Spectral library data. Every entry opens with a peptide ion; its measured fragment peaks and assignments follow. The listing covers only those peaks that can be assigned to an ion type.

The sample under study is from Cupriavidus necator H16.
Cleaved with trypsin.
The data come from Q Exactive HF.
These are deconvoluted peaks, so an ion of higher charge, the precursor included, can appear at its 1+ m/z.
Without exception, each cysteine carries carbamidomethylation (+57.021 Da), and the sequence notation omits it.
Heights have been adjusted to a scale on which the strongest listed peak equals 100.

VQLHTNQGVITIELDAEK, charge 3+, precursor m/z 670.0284
[101.071, 53%] [immonium Q]
[110.072, 36%] [immonium H]
[129.103, 56%] [y1-H2O]
[130.087, 19%] [y1-NH3]
[147.113, 33%] [y1]
[200.140, 37%] [a2]
[211.109, 16%] [b2-NH3]
[228.134, 100%] [b2]
[258.145, 16%] [y2-H2O]
[276.157, 14%] [y2]
[338.183, 21%] [b6-H2O++]
[347.193, 39%] [y3]
[462.221, 23%] [y4]
[478.277, 12%] [b4]
[575.305, 30%] [y5]
[704.349, 55%] [y6]
[817.428, 36%] [y7]
[861.425, 12%] [b8-NH3]
[878.450, 60%] [b8]
[918.481, 70%] [y8]
[977.516, 53%] [b9]
[1031.557, 46%] [y9]
Confidence: 99%

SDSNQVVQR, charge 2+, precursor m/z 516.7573
[175.072, 49%] [a2]
[175.119, 100%] [y1]
[203.067, 85%] [b2]
[303.174, 51%] [y2]
[402.246, 86%] [y3]
[501.315, 72%] [y4]
[629.372, 46%] [y5]
Confidence: 99%

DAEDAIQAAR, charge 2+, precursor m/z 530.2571
[102.055, 25%] [immonium E]
[143.082, 6%] [internal-AA]
[159.077, 100%] [a2]
[175.120, 24%] [y1]
[187.072, 51%] [b2]
[201.088, 7%] [internal-AE]
[245.079, 6%] [internal-ED]
[246.155, 8%] [y2]
[298.102, 7%] [b3-H2O]
[316.112, 12%] [b3]
[317.192, 11%] [y3]
[428.225, 9%] [y4-NH3]
[445.252, 25%] [y4]
[484.167, 6%] [b5-H2O]
[502.179, 6%] [b5]
[558.336, 15%] [y5]
[629.371, 19%] [y6]
[744.396, 25%] [y7]
[873.442, 15%] [y8]
Confidence: 99%

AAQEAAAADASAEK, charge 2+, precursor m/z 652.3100
[101.071, 100%] [immonium Q]
[115.087, 36%] [a2]
[129.102, 10%] [y1-H2O]
[143.081, 58%] [b2]
[147.113, 14%] [y1]
[200.103, 12%] [internal-AQ]
[201.087, 12%] [internal-EA]
[230.115, 10%] [internal-ASA]
[258.108, 25%] [internal-QE]
[271.139, 19%] [b3]
[329.145, 15%] [internal-AQE]
[383.156, 11%] [b4-NH3]
[400.180, 10%] [b4]
[434.223, 17%] [y4]
[471.216, 10%] [b5]
[505.263, 10%] [y5]
[762.357, 20%] [y8]
[833.398, 27%] [y9]
[904.424, 17%] [y10]
[1033.480, 12%] [y11]
Confidence: 99%

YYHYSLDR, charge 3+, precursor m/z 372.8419
[110.072, 39%] [immonium H]
[112.087, 2%] [immonium R-NH3]
[136.076, 100%] [immonium Y]
[158.092, 3%] [y1-NH3]
[173.129, 2%] [internal-SL-CO]
[175.119, 23%] [y1]
[201.123, 1%] [internal-SL]
[273.137, 9%] [internal-YH-CO]
[290.146, 6%] [y2]
[301.130, 20%] [internal-YH]
[395.696, 2%] [y6++]
[403.232, 4%] [y3]
[446.181, 1%] [b3-H2O]
[464.193, 4%] [b3]
[490.262, 11%] [y4]
[653.324, 18%] [y5]
Confidence: 99%